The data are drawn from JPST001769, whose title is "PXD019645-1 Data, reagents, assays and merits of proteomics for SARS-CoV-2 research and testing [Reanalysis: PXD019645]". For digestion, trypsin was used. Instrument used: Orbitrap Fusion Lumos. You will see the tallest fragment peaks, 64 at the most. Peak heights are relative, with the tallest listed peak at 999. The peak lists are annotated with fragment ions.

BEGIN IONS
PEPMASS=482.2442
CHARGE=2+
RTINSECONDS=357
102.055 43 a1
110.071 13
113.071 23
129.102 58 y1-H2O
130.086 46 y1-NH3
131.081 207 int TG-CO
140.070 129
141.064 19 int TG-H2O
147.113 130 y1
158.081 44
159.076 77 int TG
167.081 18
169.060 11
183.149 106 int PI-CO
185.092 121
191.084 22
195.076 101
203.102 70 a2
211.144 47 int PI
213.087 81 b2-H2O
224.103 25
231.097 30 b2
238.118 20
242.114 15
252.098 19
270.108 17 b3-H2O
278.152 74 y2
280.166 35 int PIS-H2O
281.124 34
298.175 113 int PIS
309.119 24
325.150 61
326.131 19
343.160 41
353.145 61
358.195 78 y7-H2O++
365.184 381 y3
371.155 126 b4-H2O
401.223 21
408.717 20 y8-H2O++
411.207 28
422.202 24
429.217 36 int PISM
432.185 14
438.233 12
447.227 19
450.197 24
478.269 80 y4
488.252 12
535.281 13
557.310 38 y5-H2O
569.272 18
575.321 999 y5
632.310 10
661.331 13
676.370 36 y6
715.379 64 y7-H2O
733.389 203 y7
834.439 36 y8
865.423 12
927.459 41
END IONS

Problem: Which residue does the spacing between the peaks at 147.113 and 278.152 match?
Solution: A residue mass of 131.040, that of methionine (M), matches the observed gap of 131.039.

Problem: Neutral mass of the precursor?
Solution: 962.474 Da [(m/z − 1.00728) × 2].

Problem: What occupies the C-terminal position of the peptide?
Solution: Lysine (K)

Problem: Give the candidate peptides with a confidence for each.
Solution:
  ETGTPISMK 99%

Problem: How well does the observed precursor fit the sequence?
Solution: Referenced to the computed m/z of 482.2444, the error is -0.5 ppm.

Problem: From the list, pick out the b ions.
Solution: b2.

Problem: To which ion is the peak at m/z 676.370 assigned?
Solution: m/z 676.370: y6, the last 6 residues (TPISMK), charge 1+.